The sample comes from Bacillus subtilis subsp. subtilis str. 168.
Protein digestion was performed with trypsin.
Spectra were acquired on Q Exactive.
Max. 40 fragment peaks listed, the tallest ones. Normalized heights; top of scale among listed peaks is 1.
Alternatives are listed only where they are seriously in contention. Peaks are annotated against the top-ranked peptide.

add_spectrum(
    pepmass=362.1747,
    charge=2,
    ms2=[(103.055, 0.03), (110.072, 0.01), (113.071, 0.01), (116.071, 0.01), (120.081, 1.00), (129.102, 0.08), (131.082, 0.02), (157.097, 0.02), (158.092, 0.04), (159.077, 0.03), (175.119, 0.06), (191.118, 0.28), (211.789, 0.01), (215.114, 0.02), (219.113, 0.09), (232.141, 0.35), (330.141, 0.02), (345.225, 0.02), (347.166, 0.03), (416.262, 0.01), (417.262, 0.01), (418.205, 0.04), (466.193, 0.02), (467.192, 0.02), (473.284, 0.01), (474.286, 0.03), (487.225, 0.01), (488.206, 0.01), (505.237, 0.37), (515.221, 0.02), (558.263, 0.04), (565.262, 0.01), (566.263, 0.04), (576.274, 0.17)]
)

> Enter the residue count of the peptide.
A total of 7 residues.

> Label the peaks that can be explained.
175.12 y1+; 232.14 y2+; 347.17 y3+; 418.21 y4+; 505.24 y5+; 576.27 y6+; 219.11 b2+; 158.09 y1-NH3+; 215.11 y2-NH3+; 330.14 y3-NH3+; 487.23 y5-H2O+; 488.21 y5-NH3+; 558.26 y6-H2O+; 191.12 a2+; 131.08 int(AS-CO); 159.08 int(AS); 120.08 Imm-F

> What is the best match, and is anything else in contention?
1) FASADGR (confident, 99%)

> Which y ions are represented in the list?
y1, y2, y3, y4, y5 and y6.

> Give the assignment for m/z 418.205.
The signal at m/z 418.205 corresponds to y4+, namely the last 4 residues (ADGR), charge 1+.